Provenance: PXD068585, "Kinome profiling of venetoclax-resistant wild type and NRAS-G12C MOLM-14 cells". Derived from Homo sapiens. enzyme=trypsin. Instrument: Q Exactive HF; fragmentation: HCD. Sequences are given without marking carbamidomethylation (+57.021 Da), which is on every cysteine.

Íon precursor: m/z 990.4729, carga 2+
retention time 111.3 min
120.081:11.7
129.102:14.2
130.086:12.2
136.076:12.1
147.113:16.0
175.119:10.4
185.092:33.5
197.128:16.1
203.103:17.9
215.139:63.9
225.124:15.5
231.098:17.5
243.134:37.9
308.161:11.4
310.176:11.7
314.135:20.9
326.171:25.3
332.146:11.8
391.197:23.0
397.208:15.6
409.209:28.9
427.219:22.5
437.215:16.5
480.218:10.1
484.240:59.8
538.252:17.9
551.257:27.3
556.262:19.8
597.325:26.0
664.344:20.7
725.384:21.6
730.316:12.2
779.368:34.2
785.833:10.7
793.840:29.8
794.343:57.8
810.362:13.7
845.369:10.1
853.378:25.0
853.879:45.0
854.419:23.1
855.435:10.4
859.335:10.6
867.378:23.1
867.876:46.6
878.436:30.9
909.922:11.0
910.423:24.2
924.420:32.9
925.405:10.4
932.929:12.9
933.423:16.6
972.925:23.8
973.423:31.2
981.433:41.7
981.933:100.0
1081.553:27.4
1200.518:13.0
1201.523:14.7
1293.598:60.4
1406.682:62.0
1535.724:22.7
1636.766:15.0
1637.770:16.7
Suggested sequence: ELTTEIDN[-17.0265]NIEQISSYK
P(correct): 70%
Other possibilities: another sequence or form, 30%
Observed mass: 1978.931 Da
Ion assignments: a2 = 215.139; y12 = 1406.682; y11 = 1293.598; y4 = 484.240; b2 = 243.134; y9 = 1081.553; y5 = 597.325; b3-H2O = 326.171; y7 = 854.419; y13 = 1535.724; b4-H2O = 427.219; y6 = 725.384; internal TTE-H2O = 314.135; b5-H2O = 556.262; y14 isotope = 1637.770; y1 = 147.113; y3 = 397.208; b2-H2O = 225.124; y14 = 1636.766; y1-H2O = 129.102; y1-NH3 = 130.086; Imm-Y = 136.076; internal TTE = 332.146; y2 = 310.176